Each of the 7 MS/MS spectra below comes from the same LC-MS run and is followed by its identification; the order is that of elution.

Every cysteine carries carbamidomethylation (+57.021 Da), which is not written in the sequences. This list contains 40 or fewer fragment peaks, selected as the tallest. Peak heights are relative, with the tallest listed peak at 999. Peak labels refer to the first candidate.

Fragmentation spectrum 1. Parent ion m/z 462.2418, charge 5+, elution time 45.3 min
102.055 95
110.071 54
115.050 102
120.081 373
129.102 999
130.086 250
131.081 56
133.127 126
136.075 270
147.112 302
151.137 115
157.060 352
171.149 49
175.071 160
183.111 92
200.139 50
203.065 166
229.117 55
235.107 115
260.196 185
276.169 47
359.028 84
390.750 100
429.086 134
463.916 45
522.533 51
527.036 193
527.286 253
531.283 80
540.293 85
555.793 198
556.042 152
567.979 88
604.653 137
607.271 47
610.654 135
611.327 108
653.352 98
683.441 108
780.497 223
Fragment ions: 147.112 y1 +K; 260.196 y2 +L; 683.441 y6; 780.497 y7 +P; 390.750 y7(2+); 610.654 y15(3+); 653.352 y16(3+) +K; 203.065 b2 +SD; 607.271 b5 +FKE; 129.102 y1-H2O; 130.086 y1-NH3; 175.071 a2; 102.055 Imm-E; 120.081 Imm-F; 136.075 Imm-Y
Peptide call: SDFKEYEKEQDKPPNLVLK
Chance of being right: 90%
Mass error: -2.9 ppm
Cleavages seen: 8 of 18
Protein's organism: Homo sapiens
Order not shown by the fragments: S1-D2, Y6-K12, P14-V17

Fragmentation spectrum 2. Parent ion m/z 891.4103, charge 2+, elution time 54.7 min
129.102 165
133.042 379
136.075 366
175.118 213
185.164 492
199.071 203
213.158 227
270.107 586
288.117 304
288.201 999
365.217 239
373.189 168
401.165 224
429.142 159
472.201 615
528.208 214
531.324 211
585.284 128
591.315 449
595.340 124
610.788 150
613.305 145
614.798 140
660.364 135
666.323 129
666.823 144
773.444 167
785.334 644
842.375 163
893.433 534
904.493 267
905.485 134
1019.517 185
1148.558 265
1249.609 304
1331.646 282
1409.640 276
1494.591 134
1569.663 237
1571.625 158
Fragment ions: 175.118 y1 +R; 288.201 y2 +L; 531.324 y4 +KD; 660.364 y5 +E; 773.444 y6 +L; 904.493 y7 +M; 1019.517 y8 +D; 1148.558 y9 +E; 1249.609 y10 +T; 1409.640 y11 +C; 1569.663 y12 +C; 785.334 y12(2+); 213.158 b2 +VI; 373.189 b3 +C; 185.164 a2; 133.042 Imm-C(cam)
Peptide call: VICCTEDMLEKDLR
Chance of being right: 99%
Mass error: -5.5 ppm
Cleavages seen: 11 of 13
Protein's organism: Homo sapiens
Order not shown by the fragments: V1-I2, K11-D12

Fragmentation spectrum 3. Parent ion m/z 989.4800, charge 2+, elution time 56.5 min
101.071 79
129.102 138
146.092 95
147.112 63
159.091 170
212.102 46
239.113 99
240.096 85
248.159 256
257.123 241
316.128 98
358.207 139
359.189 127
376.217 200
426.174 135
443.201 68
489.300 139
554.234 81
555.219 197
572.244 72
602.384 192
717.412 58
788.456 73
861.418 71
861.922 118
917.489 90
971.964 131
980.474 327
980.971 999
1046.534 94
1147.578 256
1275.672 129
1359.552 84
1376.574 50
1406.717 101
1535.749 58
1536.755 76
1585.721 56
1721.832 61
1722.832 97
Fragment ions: 147.112 y1 +K; 248.159 y2 +T; 376.217 y3 +Q; 489.300 y4 +L; 602.384 y5 +L; 717.412 y6 +D; 917.489 y8 +EA; 1046.534 y9 +E; 1147.578 y10 +T; 1275.672 y11 +K; 1406.717 y12 +M; 1535.749 y13 +E; 1721.832 y14 +W; 861.418 y14(2+); 257.123 b2 +QQ; 443.201 b3 +W; 572.244 b4 +E; 1376.574 b11; 129.102 y1-H2O; 358.207 y3-H2O; 359.189 y3-NH3; 239.113 b2-H2O; 240.096 b2-NH3; 426.174 b3-NH3; 554.234 b4-H2O; 555.219 b4-NH3; 1359.552 b11-NH3; 1585.721 b13-NH3; 101.071 a1; 980.474 prec-H2O(2+); 980.971 prec-NH3(2+); 316.128 internal WE; 159.091 Imm-W; 861.922 y14(2+) M+1; 1536.755 y13 M+1; 1722.832 y14 M+1
Peptide call: QQWEMKTEEADLLQTK
Chance of being right: 99%
Mass error: -3.0 ppm
Cleavages seen: 13 of 15
Protein's organism: Homo sapiens
Order not shown by the fragments: E9-A10

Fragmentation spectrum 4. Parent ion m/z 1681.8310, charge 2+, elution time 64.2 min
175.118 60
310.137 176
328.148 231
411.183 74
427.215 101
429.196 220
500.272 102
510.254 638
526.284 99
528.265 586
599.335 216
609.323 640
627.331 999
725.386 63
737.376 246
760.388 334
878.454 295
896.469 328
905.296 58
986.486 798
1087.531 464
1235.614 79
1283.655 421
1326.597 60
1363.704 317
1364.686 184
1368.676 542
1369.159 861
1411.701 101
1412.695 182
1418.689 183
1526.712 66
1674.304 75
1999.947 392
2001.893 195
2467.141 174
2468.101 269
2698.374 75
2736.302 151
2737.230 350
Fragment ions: 175.118 y1 +R; 760.388 y7; 986.486 y9 +PE; 1087.531 y10 +T; 1283.655 y12 +PV; 1411.701 y13 +Q; 1999.947 y19; 2736.302 y26; 1368.676 y26(2+); 328.148 b3 +TPE; 429.196 b4 +T; 528.265 b5 +V; 627.331 b6 +V; 896.469 b9 +PTA; 1363.704 b13; 310.137 b3-H2O; 411.183 b4-H2O; 510.254 b5-H2O; 609.323 b6-H2O; 878.454 b9-H2O; 500.272 a5; 599.335 a6; 427.215 internal PETV; 526.284 internal PETVV
Peptide call: TPETVVPTAPELQPSTSTDQPVTPEPTSQATR
Chance of being right: 90%
Mass error: -1.5 ppm
Cleavages seen: 12 of 31
Protein's organism: Homo sapiens
Order not shown by the fragments: T1-E3, P7-A9, P10-Q13, P14-D19, P21-V22, P24-E25, P26-T31

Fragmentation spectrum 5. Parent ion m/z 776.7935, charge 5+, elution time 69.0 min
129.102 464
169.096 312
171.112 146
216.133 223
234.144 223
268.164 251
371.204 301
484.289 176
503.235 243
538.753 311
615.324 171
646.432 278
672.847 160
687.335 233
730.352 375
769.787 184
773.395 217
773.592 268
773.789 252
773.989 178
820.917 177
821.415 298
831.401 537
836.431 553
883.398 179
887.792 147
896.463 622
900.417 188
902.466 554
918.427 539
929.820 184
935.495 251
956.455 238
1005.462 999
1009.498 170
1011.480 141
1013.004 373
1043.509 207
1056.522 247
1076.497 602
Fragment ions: 234.144 y2 +SK; 371.204 y3 +H; 484.289 y4 +L; 615.324 y5 +M; 730.352 y6 +D; 831.401 y7 +T; 918.427 y8 +S; 1005.462 y9 +S; 503.235 y9(2+); 1076.497 y10 +A; 538.753 y10(2+); 687.335 y13(2+) +PTV; 820.917 y16(2+) +PAV; 956.455 b17(2+); 1013.004 b18(2+) +L; 1056.522 b19(2+) +S; 836.431 b23(3+); 902.466 b25(3+) +PT; 935.495 b26(3+) +V; 129.102 y1-H2O; 216.133 y2-H2O; 900.417 y8-H2O; 773.395 prec-NH3(5+); 169.096 internal PA; 171.112 internal GL; 268.164 internal PAV; 773.592 prec-NH3(5+) M+1; 773.789 prec-NH3(5+) M+2; 773.989 prec-NH3(5+) M+3; 821.415 y16(2+) M+1
Peptide call: CGLDNTKQDDRPPLTSLLSKPAVPTVASSTDMLHSK
Chance of being right: 90%
Mass error: -5.0 ppm
Cleavages seen: 15 of 35
Protein's organism: Homo sapiens
Order not shown by the fragments: C1-L17, P21-V23, P24-T25, S35-K36

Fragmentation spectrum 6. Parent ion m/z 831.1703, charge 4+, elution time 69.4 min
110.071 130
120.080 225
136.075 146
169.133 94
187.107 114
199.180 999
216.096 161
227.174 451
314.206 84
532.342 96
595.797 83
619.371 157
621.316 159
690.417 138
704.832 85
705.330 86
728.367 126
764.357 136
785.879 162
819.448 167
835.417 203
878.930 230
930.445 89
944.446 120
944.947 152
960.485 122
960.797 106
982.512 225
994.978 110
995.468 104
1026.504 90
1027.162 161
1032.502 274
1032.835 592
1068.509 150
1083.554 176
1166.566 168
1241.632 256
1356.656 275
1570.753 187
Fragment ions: 982.512 y9; 1083.554 y10 +T; 1241.632 y12 +GT; 621.316 y12(2+); 1356.656 y13 +D; 728.367 y14(2+) +V; 1570.753 y15 +D; 785.879 y15(2+); 835.417 y16(2+) +V; 878.930 y17(2+) +S; 944.446 y18(2+) +M; 994.978 y19(2+) +T; 1068.509 y20(2+) +F; 1166.566 y22(2+) +PV; 960.797 y28(3+); 1032.502 y30(3+) +SQ; 227.174 b2 +LL; 314.206 b3 +S; 199.180 a2; 110.071 Imm-H; 120.080 Imm-F; 136.075 Imm-Y; 944.947 y18(2+) M+1; 1032.835 y30(3+) M+1
Peptide call: LLSQSGPVHAPVFTMSVDVDGTTYEASGP[+15.9949]SKK
Chance of being right: 85%
Close rivals: LLSQSGPVHAPVFTM[+15.9949]SVDVDGTTYEASGPSKK (5%)
Mass error: +8.6 ppm
Cleavages seen: 15 of 31
Protein's organism: Homo sapiens
Order not shown by the fragments: S5-A10, P11-V12, G21-T22, Y24-K32

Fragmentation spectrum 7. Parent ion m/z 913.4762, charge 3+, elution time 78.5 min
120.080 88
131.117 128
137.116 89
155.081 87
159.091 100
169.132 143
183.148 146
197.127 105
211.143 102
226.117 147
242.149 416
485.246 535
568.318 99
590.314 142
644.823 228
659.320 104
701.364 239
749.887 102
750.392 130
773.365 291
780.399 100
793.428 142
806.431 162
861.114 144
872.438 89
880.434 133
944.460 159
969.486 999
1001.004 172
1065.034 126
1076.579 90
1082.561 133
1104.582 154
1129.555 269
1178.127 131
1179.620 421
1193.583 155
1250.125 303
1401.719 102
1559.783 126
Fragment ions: 659.320 y6; 773.365 y8 +GG; 872.438 y9 +V; 969.486 y10 +P; 485.246 y10(2+); 1082.561 y11 +L; 1179.620 y12 +P; 590.314 y12(2+); 1104.582 y23(2+); 1178.127 y24(2+) +F; 1559.783 b17; 780.399 b17(2+); 155.081 internal PG; 169.132 internal PV-CO; 183.148 internal LP-CO; 197.127 internal PV; 211.143 internal LP; 226.117 internal APG; 120.080 Imm-F; 159.091 Imm-W
Peptide call: SAPGAFGGPPRAPPADLPLPVGGPGGWSR
Chance of being right: 90%
Mass error: -0.8 ppm
Cleavages seen: 8 of 28
Protein's organism: Homo sapiens
Order not shown by the fragments: S1-A5, G7-L17, P24-R29

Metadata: The sample analysed here came from Homo sapiens. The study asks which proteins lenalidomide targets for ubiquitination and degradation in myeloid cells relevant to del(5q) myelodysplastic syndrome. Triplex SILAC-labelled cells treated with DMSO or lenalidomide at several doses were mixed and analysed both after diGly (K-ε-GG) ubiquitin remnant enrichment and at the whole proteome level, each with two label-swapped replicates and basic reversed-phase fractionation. Recorded for this sample: extract: whole proteome; method: triplex SILAC (light/medium/heavy), basic reversed-phase fractionation, Q Exactive; silac mix: light lenalidomide 1 uM, medium lenalidomide 10 uM, heavy DMSO; fraction: 20. Protein cleavage by trypsin. MS/MS fragmentation: HCD.